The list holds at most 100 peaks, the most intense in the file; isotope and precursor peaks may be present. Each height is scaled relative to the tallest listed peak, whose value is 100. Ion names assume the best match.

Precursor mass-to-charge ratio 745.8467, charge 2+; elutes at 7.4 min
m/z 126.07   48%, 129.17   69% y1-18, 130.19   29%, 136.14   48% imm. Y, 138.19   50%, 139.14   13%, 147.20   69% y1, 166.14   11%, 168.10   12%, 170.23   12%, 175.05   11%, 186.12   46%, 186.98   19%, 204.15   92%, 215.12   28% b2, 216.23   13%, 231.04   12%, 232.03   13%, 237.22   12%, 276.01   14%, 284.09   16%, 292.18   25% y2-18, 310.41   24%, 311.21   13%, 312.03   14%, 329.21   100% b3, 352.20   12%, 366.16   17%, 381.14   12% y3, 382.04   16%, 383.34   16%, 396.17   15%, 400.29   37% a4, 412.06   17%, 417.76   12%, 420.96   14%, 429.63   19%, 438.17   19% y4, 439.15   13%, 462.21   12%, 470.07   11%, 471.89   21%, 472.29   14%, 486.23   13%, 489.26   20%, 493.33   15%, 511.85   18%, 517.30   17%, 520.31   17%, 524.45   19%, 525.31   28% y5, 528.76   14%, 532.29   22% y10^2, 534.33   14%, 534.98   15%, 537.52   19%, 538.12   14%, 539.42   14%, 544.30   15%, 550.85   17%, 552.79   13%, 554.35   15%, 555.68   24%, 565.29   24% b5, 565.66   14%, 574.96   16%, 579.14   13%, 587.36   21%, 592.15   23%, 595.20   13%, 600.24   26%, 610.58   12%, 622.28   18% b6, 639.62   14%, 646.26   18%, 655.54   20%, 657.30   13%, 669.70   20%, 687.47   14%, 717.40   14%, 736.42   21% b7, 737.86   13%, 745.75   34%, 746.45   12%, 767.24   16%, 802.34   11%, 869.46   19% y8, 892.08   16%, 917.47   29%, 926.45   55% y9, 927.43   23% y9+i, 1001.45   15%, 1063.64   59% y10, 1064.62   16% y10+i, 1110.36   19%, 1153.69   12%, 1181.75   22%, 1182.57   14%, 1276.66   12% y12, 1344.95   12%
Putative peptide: VDNVHGNTESGAYK
Conf.: 99%
Modifications: none
Chemical formula: C62H95N19O24
Monoisotopic mass: 1489.6797 Da
Precursor mass error: -0.6 ppm
Backbone bonds with an ion: 10 of 13
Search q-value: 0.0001
Protein match: Protein LSM12 homolog isoform X1 (LOC408457, A0A7M7R680)
Organism: Apis mellifera

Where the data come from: The sample under study is from Apis mellifera. The sample: material: hemocytes; extract: cell-surface tryptic shaving peptides. The protease used was trypsin. MS instrument: Orbitrap Exploris 240 | fragmentation: HCD. Fragment tolerance: 0.5 m/z.